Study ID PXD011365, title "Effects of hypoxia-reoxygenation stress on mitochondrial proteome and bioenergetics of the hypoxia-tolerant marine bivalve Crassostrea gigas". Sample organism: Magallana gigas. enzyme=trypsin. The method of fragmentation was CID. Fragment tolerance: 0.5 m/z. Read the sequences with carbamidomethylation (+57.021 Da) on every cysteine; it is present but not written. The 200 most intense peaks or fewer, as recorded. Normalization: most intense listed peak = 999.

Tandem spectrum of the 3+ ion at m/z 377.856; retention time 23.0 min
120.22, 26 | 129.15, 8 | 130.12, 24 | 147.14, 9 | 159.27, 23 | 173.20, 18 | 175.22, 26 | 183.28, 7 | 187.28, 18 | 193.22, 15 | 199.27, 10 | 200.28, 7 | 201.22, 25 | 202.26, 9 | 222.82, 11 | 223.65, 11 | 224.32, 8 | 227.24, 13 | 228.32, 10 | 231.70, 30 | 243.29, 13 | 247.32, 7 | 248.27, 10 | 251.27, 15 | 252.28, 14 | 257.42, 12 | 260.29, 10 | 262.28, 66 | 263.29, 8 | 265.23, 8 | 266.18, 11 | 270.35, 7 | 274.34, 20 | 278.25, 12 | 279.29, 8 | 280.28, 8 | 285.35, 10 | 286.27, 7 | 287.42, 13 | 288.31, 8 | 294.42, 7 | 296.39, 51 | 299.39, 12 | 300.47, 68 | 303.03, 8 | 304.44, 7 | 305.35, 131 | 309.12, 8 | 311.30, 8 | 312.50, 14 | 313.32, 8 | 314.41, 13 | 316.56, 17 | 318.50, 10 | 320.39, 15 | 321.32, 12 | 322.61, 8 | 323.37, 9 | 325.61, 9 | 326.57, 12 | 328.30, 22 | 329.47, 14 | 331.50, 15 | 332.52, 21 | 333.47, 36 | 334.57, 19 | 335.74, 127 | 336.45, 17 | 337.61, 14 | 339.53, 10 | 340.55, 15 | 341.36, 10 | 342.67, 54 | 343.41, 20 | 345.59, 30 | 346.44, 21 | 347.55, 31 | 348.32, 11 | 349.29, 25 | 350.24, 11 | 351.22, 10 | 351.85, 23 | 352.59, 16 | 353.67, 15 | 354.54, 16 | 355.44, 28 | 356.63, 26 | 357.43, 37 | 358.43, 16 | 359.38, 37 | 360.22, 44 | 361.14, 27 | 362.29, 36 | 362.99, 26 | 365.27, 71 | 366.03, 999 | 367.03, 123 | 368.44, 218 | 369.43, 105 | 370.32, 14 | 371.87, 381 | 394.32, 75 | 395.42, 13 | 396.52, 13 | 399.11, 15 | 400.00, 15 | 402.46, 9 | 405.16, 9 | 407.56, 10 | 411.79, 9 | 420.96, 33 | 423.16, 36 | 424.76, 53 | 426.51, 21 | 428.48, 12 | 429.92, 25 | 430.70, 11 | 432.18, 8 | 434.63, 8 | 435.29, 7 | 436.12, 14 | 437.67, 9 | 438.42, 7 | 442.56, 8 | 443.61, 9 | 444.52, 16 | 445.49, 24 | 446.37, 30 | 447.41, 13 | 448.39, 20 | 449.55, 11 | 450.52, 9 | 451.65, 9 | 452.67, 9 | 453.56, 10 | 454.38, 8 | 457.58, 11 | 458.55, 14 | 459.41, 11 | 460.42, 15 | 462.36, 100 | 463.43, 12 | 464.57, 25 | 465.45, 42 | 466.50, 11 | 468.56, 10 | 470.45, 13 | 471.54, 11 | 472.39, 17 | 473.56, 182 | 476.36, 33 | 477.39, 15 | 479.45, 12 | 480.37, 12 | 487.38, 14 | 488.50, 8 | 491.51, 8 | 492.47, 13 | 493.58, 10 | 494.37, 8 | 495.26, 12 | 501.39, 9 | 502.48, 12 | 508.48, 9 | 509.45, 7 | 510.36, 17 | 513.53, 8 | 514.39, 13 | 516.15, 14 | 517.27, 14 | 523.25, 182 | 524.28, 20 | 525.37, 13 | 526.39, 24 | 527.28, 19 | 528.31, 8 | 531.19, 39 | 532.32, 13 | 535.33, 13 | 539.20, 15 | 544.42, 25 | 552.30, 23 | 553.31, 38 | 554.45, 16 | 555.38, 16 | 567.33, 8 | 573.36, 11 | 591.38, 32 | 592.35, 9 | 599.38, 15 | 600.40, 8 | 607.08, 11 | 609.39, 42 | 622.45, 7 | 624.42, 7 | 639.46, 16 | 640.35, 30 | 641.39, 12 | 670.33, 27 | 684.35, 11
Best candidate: HGAGAEFSTVR
P(correct): 0.85
Molecular formula: C48H74N16O16; Monoisotopic mass: 1130.5469 Da; Share of listed intensity explained: 20%; Bonds covered: 4 of 10; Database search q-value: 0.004; Measured neutral mass: 1130.546 Da; Stretches of unproven order: H1-A5, S8-V10
Explained peaks: 175.22 (y1+); 462.36 (y4+); 609.39 (y5+); 305.35 (y5++); 394.32 (b5+); 523.25 (b6+); 670.33 (b7+); 335.74 (b7++); 371.87 (precursor-H2O+++); 120.22 (immonium F); 395.42 (b5+ isotope); 463.43 (y4+ isotope); 524.28 (b6+ isotope)